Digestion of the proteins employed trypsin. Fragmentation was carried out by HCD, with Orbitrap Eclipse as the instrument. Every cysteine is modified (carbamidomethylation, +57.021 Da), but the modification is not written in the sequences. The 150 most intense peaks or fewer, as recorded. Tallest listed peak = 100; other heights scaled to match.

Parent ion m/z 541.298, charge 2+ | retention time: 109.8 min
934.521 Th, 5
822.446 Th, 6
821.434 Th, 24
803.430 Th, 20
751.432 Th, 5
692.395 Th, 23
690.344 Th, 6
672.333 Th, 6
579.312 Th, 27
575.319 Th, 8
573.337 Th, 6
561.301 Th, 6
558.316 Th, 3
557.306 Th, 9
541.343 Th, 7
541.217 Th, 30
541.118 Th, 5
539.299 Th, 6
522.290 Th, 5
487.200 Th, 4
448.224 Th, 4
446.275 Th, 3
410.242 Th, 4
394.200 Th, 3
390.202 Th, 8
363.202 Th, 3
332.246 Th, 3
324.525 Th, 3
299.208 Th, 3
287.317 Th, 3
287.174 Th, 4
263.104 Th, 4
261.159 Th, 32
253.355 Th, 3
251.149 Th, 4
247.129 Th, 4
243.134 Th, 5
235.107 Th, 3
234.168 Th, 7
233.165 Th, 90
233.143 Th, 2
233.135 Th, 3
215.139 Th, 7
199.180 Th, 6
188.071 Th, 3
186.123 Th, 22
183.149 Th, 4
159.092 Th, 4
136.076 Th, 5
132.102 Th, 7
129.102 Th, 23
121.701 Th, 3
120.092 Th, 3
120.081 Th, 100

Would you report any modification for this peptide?
None to report.

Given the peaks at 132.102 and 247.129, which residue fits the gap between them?
For a gap of 115.027, the match is aspartate (D), with residue mass 115.027.

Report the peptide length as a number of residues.
It contains 9 residues.

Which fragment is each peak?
{"132.10": "y1+", "247.13": "y2+", "394.20": "y3+", "522.29": "y4+", "579.31": "y5+", "692.40": "y6+", "821.43": "y7+", "934.52": "y8+", "261.16": "b2+", "390.20": "b3+", "561.30": "y5-H2O+", "803.43": "y7-H2O+", "233.17": "a2+", "186.12": "int(GK)", "215.14": "int(LE-CO)", "235.11": "int(FD-CO)", "243.13": "int(LE)", "263.10": "int(FD)", "299.21": "int(IGK)", "446.28": "int(IGKF)", "120.08": "imm(F)", "234.17": "a2+ 13C"}

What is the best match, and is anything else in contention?
FLEIGKFDL 99%

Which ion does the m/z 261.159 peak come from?
Peak m/z 261.159 -> b2+: the first 2 residues (FL), charge 1+.

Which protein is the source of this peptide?
Fatty acid synthase (Fasn, G3GXD7), residues 1758 to 1766 (other genes whose proteins hold it: 2).

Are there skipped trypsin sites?
1, after K6.

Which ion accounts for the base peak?
The ion imm(F) accounts for m/z 120.081: the immonium ion of phenylalanine.